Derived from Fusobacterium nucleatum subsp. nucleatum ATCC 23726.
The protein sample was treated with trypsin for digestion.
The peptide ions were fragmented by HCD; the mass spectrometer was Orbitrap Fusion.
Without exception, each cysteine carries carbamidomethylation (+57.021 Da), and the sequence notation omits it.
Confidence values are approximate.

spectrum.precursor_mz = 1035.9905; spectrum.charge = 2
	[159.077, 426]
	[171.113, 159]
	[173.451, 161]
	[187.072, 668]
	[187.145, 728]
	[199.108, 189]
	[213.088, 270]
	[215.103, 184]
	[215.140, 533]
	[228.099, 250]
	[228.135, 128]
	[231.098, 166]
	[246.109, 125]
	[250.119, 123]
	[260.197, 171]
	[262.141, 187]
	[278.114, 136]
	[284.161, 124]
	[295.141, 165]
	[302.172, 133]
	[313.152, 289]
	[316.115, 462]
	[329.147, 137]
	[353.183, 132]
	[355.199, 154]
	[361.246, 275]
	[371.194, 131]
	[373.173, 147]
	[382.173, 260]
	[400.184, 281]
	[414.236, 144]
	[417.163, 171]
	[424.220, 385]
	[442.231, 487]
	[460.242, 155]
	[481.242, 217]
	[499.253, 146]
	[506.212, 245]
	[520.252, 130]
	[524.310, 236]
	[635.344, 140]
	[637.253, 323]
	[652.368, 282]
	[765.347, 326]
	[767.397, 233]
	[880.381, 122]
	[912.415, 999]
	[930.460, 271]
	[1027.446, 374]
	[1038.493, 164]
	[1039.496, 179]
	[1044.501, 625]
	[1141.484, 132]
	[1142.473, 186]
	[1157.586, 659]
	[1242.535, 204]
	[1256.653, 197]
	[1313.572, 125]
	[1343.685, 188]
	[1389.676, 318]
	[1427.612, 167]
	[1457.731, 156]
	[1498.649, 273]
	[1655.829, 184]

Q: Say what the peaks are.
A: 187.145 (a2); 215.140 (b2); 228.099 (int SSA-H2O); 246.109 (int SSA); 262.141 (y2); 284.161 (b3-H2O); 302.172 (b3); 371.194 (b4-H2O); 373.173 (y3-H2O); 442.231 (b5-H2O); 460.242 (b5); 506.212 (y4); 637.253 (y5); 765.347 (y6); 912.415 (y7); 1027.446 (y8); 1141.484 (y9); 1242.535 (y10); 1313.572 (y11); 1427.612 (y12); 1498.649 (y13)

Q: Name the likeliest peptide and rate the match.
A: TLSSAIANATNN(+0.98)FKMDEDK
Conf.: secure, 98%

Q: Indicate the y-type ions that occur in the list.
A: y2, y4, y5, y6, y7, y8, y9, y10, y11, y12 and y13.

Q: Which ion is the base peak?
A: m/z 912.415 is y7: the last 7 residues (FKMDEDK), charge 1+.

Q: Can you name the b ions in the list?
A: b2, b3 and b5.